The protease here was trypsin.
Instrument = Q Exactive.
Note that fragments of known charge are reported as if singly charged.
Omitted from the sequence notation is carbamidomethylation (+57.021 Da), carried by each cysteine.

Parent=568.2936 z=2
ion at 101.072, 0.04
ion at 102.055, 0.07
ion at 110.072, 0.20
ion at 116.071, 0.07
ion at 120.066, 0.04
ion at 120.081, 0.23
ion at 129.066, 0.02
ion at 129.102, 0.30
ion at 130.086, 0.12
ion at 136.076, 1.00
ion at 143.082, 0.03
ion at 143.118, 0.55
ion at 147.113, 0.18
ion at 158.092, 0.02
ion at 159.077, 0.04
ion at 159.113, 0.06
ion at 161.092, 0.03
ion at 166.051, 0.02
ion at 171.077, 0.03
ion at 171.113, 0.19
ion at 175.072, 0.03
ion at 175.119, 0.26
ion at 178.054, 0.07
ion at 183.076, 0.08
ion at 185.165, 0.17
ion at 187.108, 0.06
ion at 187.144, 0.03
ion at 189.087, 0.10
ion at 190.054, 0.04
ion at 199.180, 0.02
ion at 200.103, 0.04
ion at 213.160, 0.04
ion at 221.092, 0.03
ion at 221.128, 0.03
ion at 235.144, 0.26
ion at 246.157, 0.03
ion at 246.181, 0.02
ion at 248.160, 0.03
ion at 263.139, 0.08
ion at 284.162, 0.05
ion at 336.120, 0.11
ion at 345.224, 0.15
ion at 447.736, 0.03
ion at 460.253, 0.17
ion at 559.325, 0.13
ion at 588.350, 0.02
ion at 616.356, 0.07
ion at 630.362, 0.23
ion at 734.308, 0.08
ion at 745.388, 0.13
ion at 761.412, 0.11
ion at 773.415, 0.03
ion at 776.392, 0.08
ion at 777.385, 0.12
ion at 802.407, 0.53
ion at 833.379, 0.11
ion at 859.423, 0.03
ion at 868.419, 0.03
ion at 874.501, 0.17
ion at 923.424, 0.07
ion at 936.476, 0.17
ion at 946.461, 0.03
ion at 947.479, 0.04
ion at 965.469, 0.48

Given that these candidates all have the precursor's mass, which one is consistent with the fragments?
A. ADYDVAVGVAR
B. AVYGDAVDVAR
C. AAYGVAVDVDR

Best fit: B

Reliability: strong
Explained peaks: immonium Y at 136.076 | a2 at 143.118 | y1-NH3 at 158.092 | b2 at 171.113 | y1 at 175.119 | YG internal at 221.092 | VY-CO internal at 235.144 | y2 at 246.157 | VY internal at 263.139 | YGD internal at 336.120 | y3 at 345.224 | y4 at 460.253 | y5 at 559.325 | y6 at 630.362 | y7 at 745.388 | y8 at 802.407 | y9 at 965.469